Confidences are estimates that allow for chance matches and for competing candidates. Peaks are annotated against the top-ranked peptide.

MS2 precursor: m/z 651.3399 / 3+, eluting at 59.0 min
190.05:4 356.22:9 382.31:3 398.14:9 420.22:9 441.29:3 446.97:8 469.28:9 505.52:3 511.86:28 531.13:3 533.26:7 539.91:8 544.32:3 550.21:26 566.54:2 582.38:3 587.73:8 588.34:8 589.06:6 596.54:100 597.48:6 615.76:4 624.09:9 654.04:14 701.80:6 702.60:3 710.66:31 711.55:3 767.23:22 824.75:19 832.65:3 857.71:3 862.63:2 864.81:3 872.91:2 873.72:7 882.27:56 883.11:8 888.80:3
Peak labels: 190.05 [b1] | 382.31 [y3^2] | 398.14 [y7^3] | 420.22 [b3] | 446.97 [y4^2] | 533.26 [b4] | 539.91 [y6^2] | 550.21 [y11^3] | 596.54 [y7^2] | 654.04 [y8^2] | 710.66 [y9^2] | 767.23 [y10^2] | 824.75 [y11^2] | 882.27 [y12^2]
Ranking:
1) (ac)-M(ox)DDLLDLGEEK(itraq8)RR (firm)
Monoisotopic mass: 1950.9987 Da
Mass error: -0.4 ppm
Matched intensity: 68%
Bond coverage: 9 of 12
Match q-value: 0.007
Source protein: Intraflagellar transport 43 (Ift43, A0A8I5ZRK4)
Order not fixed by the main ion series: G8-E9, K11-R13

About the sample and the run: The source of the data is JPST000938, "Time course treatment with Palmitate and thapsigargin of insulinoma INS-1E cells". The sample analysed here came from Rattus rattus. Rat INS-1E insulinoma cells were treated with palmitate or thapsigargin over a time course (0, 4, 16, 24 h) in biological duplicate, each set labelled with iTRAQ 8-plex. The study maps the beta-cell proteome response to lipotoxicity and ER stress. Recorded for this sample: material: INS-1E insulinoma cells; strain: INS-1E. Enzyme: trypsin. Setup: LTQ Orbitrap Velos, CID. Low-resolution MS/MS; allow 0.5 m/z on fragment masses.